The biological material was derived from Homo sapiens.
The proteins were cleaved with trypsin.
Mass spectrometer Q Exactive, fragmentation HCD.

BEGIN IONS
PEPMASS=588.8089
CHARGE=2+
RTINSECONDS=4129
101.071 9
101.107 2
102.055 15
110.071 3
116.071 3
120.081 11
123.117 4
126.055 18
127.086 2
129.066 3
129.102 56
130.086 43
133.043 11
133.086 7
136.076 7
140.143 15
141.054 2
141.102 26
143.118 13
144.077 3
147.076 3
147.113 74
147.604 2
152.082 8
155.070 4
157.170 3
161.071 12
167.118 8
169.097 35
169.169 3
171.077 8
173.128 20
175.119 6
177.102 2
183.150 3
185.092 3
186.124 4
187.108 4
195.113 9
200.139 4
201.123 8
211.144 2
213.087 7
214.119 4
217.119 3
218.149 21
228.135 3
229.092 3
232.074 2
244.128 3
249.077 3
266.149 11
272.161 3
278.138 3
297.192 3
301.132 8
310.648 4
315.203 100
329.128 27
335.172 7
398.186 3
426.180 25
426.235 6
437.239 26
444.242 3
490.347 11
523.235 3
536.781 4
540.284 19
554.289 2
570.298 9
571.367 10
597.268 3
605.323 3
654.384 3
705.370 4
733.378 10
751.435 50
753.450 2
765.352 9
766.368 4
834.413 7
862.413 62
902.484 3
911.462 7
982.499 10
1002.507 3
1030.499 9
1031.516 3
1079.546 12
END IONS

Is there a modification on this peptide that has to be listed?
Modified: yes (carbamidomethylation on C4).

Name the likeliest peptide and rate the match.
PPAC[+57.0215]PPLEPAK
Conf.: 99%

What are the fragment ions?
  101.107 imm K
  102.055 imm E
  129.102 y1-H2O+
  130.086 y1-NH3+
  133.043 imm C(cam)
  141.102 int. PA-CO
  147.113 y1+
  167.118 a2+
  169.097 int. PA
  177.102 b2-H2O+
  183.150 int. PL-CO
  195.113 b2+
  200.139 y2-H2O+
  201.123 y2-NH3+
  211.144 int. PL
  218.149 y2+
  232.074 int. AC[+57.0215]
  266.149 b3+
  297.192 y3-H2O+
  315.203 y3+
  329.128 int. PAC[+57.0215]
  398.186 a4+
  426.180 b4+
  426.235 y4-H2O+
  437.239 int. PPLE
  444.242 y4+
  523.235 b5+
  540.284 y10++
  654.384 y6+
  705.370 a7+
  733.378 b7+
  751.435 y7+
  834.413 a8+
  862.413 b8+
  911.462 y8+
  982.499 y9+
  1002.507 a10+
  1030.499 b10+
  1079.546 y10+

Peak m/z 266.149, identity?
The ion observed at m/z 266.149 is b3+. It represents the first 3 residues (PPA), charge 1+.

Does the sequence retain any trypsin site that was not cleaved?
It has none.

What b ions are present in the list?
b2, b3, b4, b5, b7, b8 and b10.